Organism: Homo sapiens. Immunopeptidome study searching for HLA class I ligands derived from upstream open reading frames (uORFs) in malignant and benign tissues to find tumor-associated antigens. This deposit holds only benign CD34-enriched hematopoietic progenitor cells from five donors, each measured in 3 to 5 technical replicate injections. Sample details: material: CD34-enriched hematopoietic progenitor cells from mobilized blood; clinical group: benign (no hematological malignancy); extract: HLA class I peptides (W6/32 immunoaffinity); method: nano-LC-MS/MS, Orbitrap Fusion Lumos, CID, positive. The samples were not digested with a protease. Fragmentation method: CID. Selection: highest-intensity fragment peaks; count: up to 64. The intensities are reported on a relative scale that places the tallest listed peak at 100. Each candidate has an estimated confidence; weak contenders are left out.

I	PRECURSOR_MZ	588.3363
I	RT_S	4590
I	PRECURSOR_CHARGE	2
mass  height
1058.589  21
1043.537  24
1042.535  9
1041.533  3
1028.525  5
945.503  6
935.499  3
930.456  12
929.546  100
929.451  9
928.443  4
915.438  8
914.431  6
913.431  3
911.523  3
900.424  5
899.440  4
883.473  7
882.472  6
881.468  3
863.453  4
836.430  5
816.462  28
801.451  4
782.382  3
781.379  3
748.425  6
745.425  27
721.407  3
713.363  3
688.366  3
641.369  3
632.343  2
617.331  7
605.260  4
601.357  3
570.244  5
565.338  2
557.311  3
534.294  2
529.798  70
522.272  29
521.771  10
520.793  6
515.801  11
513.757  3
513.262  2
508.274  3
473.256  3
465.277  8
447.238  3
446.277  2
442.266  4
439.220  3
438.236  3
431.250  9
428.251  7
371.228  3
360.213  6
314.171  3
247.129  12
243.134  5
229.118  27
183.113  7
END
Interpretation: KLADFGLAIEV (99%)
PTMs: none | Formula: C55H90N12O16 | Calculated monoisotopic mass: 1174.6598 Da | Precursor error: -1.5 ppm | Bond coverage: 8 of 10 | Precursor neutral mass: 1174.658 Da | Residues the ladder does not order: K1-A3
Fragment matches:
247.129  y2+ +EV
360.213  y3+ +I
431.250  y4+ +A
601.357  y6+ +GL
748.425  y7+ +F
863.453  y8+ +D
428.251  b4+
632.343  b6+ +FG
745.425  b7+ +L
816.462  b8+ +A
929.546  b9+ +I
465.277  b9++
1058.589  b10+ +E
529.798  b10++
229.118  y2-H2O+
557.311  b5-H2O+
520.793  b10-H2O++
243.134  int IE
314.171  int AIE